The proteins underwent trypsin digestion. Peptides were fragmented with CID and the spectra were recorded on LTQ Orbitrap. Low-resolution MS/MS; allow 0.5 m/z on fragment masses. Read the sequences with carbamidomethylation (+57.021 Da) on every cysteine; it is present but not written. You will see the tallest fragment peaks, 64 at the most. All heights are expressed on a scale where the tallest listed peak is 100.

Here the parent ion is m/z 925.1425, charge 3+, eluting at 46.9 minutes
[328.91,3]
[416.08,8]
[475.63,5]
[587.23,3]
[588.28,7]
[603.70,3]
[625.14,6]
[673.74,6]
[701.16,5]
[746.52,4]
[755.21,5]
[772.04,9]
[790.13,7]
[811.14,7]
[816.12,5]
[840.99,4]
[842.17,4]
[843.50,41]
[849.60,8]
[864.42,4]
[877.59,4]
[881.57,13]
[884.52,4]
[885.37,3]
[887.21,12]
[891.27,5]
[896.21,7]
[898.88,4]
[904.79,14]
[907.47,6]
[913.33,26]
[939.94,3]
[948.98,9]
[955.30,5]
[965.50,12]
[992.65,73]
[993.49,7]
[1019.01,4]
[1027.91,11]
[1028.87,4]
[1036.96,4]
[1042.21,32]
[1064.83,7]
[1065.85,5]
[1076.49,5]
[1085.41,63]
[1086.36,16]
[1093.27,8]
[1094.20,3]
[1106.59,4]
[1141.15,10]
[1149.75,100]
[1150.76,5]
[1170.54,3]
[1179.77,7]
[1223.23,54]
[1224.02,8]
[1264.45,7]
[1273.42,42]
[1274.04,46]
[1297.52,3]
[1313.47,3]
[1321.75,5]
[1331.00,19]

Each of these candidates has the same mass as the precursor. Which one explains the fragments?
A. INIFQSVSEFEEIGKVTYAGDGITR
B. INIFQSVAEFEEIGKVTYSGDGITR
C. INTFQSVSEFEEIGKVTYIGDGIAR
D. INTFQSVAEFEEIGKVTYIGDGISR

The answer is C. Matching the b and y ions to the spectrum gives 4 for A, 4 for B, 27 for C and 10 for D.

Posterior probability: 99%
Fragment assignments: [(1149.75, "y21++"), (992.65, "y18++"), (1085.41, "y20++"), (1223.23, "y22++"), (1274.04, "y23++"), (1042.21, "y19++"), (1331.00, "y24++"), (904.79, "b16++"), (881.57, "y24-H2O+++"), (965.50, "y9+"), (1027.91, "b18-H2O++"), (948.98, "y17++"), (849.60, "y23+++"), (1093.27, "b19++"), (588.28, "y6+"), (1179.77, "b21++"), (811.14, "y15++"), (864.42, "y8+"), (884.52, "y16++"), (1036.96, "b18++"), (746.52, "y14++"), (877.59, "b8+"), (587.23, "b5-NH3+")]